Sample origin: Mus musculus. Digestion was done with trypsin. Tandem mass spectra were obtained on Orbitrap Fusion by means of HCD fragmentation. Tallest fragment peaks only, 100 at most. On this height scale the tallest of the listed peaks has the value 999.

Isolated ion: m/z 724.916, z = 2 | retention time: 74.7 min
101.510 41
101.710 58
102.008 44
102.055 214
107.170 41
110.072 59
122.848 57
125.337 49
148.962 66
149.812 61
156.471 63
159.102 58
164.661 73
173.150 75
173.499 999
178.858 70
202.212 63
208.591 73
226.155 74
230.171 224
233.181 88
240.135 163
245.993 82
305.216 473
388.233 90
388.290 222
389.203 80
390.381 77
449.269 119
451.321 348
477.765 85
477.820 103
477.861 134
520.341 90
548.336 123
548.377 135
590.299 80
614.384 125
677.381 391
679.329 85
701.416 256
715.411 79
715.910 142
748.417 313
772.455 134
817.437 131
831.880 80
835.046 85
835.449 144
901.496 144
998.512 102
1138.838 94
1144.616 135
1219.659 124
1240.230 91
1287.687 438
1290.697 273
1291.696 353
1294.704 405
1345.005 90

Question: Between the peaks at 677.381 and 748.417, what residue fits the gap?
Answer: Taking the difference yields 71.036, in agreement with alanine (A), residue mass 71.037.

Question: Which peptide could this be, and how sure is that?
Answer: (+304.21)-DGSLASYK(+304.21) (near certain, 98%)

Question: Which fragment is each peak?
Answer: intact tag 305.216; a2 449.269; y1 451.321; y2 614.384; b4 677.381; y3 701.416; precursor-18^2 715.910; b5 748.417; y4 772.455; b6-18 817.437; b6 835.449; b7 998.512